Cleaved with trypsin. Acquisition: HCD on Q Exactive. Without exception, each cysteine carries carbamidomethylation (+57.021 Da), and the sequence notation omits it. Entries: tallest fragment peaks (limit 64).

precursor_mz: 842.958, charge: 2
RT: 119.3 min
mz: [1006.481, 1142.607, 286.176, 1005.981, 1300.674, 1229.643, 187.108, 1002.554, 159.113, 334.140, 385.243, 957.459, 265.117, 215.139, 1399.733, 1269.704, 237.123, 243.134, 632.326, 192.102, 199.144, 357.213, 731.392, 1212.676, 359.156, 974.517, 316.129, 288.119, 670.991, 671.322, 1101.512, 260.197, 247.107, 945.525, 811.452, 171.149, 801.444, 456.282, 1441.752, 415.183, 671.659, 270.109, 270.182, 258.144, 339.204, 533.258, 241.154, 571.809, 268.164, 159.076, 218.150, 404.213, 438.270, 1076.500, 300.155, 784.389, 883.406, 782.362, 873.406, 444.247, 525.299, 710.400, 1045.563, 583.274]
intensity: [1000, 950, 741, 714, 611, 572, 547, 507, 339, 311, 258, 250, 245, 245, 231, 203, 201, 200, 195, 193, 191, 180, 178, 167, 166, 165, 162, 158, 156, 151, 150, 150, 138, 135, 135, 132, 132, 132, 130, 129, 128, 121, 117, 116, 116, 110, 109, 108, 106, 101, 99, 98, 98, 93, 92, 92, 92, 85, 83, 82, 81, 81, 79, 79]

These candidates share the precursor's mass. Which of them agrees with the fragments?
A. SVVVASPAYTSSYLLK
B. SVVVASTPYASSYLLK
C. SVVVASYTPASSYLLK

A fits best. Tally of matched b and y ions: 14 for A, 11 for B and 11 for C.

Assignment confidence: 99%
Fragment annotation:
260.197: y2
710.400: y6
811.452: y7
974.517: y8
1045.563: y9
1142.607: y10
571.809: y10^2
1229.643: y11
1300.674: y12
1399.733: y13
187.108: b2
286.176: b3
385.243: b4
456.282: b5
268.164: b3-H2O
438.270: b5-H2O
525.299: b6-H2O
159.113: a2
258.144: internal-VAS
270.182: internal-VVA
357.213: internal-VVAS